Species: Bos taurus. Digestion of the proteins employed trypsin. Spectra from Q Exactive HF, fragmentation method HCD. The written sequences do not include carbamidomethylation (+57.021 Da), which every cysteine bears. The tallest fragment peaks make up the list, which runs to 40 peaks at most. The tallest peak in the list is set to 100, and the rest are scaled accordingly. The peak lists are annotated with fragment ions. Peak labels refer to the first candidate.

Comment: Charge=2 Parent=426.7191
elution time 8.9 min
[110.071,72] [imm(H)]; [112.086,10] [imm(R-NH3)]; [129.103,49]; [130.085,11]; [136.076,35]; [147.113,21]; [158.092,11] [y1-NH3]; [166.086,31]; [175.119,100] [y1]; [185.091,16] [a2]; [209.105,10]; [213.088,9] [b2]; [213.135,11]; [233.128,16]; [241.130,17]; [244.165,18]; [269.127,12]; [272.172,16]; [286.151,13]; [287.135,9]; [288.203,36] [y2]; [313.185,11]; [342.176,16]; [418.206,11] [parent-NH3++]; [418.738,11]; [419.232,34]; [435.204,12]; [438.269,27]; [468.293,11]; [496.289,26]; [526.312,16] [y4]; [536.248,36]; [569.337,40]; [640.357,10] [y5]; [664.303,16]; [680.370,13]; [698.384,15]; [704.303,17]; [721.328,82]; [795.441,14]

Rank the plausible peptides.
(-17.03)-QTNTHIR
Confidence: confident, 99%
Could also be: nothing close